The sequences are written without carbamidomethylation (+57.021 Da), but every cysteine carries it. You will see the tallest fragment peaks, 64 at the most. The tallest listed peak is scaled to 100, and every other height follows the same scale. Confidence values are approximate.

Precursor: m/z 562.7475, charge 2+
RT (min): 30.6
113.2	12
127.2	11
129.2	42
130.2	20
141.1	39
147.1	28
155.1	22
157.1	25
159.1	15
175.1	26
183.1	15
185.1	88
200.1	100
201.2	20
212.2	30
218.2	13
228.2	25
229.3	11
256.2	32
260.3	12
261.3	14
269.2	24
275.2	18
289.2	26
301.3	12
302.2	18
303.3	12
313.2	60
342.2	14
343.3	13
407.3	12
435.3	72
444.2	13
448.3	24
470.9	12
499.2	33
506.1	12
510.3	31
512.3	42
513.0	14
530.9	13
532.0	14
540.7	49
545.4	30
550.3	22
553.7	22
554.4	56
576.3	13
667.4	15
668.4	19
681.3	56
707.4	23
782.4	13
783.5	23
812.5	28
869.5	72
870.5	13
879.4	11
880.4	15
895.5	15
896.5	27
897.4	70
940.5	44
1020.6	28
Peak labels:
129.2	y1-H2O+
147.1	y1+
157.1	a2+
185.1	b2+
228.2	a3+
256.2	b3+
275.2	y2+
313.2	b4+
435.3	y3+
444.2	b5+
470.9	y8++
499.2	y9++
550.3	y4+
553.7	precursor-H2O++
681.3	y5+
812.5	y6+
869.5	y7+
870.5	y7+ 13C
940.5	y8+
Peptide: [Delta:H(2)C(2)]-TGAGMMDCKK (favoured, 80%) / something unlisted (outside chance, 20%)
Observed mass: 1123.480 Da

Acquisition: Organism of origin: Salmonella phage SPN3US. Sample conditions: material: cells; medium: M9CA medium with glucose. The protease here was trypsin. Data were collected on Orbitrap Fusion Lumos. Low-resolution MS/MS; allow 0.5 m/z on fragment masses.